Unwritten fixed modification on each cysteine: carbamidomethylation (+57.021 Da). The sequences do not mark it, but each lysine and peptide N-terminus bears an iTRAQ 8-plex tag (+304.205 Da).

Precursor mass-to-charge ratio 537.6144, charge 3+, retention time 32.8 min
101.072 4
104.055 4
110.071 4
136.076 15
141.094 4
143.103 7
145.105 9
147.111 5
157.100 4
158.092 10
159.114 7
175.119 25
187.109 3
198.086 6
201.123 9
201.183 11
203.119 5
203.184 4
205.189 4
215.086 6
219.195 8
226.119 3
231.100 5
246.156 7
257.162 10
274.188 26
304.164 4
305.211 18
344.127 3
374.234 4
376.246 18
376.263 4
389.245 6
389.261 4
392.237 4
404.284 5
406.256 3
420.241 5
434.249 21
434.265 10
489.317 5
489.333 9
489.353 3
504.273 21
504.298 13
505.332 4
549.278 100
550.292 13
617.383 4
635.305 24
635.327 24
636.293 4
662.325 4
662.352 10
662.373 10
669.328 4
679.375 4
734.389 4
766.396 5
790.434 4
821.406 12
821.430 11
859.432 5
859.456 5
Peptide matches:
* EDIQSVMTEVR	secure
Elemental formula: C60[13C]7H115N18[15N]O24S
Theoretical neutral mass: 1609.8288 Da
Mass error: -4.6 ppm
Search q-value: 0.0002
Marked peaks:
101.072 4 immonium Q
104.055 4 immonium M
110.071 4 ?
136.076 15 ?
141.094 4 ?
143.103 7 ?
145.105 9 ?
147.111 5 ?
157.100 4 ?
158.092 10 y1-NH3
159.114 7 int(SV-CO)
175.119 25 y1
187.109 3 int(SV)
198.086 6 ?
201.123 9 ?
201.183 11 ?
203.119 5 ?
203.184 4 ?
205.189 4 ?
215.086 6 ?
219.195 8 ?
226.119 3 ?
231.100 5 int(TE)
246.156 7 ?
257.162 10 y2-NH3
274.188 26 y2
304.164 4 ?
305.211 18 intact tag
344.127 3 ?
374.234 4 ?
376.246 18 ?
376.263 4 ?
389.245 6 ?
389.261 4 ?
392.237 4 ?
404.284 5 ?
406.256 3 a1
420.241 5 ?
434.249 21 b1
434.265 10 ?
489.317 5 ?
489.333 9 ?
489.353 3 ?
504.273 21 y4
504.298 13 ?
505.332 4 ?
549.278 100 b2
550.292 13 ?
617.383 4 ?
635.305 24 ?
635.327 24 y5
636.293 4 ?
662.325 4 ?
662.352 10 ?
662.373 10 b3
669.328 4 ?
679.375 4 ?
734.389 4 y6
766.396 5 ?
790.434 4 b4
821.406 12 ?
821.430 11 y7
859.432 5 ?
859.456 5 b5-H2O

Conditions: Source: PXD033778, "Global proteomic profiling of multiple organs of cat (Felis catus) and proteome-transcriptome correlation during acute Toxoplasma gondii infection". The sample comes from Felis catus. Recorded for this sample: time: 7 days post-infection. Proteolysis: trypsin. Data acquired on TripleTOF 5600.